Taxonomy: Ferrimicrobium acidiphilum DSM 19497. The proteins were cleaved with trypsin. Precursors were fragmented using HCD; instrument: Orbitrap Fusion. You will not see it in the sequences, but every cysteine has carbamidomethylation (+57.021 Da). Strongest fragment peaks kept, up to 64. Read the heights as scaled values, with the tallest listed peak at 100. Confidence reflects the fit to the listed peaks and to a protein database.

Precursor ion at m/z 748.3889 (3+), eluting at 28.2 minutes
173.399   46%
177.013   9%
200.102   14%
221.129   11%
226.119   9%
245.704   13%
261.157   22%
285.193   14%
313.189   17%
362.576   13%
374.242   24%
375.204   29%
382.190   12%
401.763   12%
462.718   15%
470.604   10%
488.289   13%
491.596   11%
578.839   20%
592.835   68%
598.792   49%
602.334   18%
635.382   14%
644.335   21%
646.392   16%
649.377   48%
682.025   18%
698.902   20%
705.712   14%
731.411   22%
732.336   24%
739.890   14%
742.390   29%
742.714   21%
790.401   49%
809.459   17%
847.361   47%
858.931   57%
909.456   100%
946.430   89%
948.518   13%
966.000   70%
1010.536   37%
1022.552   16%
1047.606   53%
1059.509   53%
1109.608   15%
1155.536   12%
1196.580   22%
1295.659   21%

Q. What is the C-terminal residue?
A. It is arginine (R).

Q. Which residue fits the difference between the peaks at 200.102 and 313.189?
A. The separation is 113.087, consistent with leucine or isoleucine (L/I) at residue mass 113.084.

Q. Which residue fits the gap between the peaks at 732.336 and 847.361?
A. The peaks are 115.025 apart, matching aspartate (D) with residue mass 115.027.

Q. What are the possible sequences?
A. GAAILTHGAGVVHLVDEENGQR [almost certain]

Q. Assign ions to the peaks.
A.
ion	m/z
y17++	909.456
y8	946.430
y18++	966.000
b13++	592.835
y16++	858.931
y9	1059.509
b12	1047.606
y15++	790.401
y10++	598.792
b14++	649.377
y7	847.361
parent-H2O+++	742.390
y6	732.336
y10	1196.580
parent-NH3+++	742.714
y11	1295.659
b15++	698.902
y19+++	682.025
b4	313.189
y19++	1022.552
y20+++	705.712
b3	200.102
a4	285.193
Further peaks fit a co-eluting peptide: VTGEVSNYSVTLAR, charge 2, m/z 748.39; its peaks: y6 646.392, y7 809.459, y9 1010.536, y10 1109.608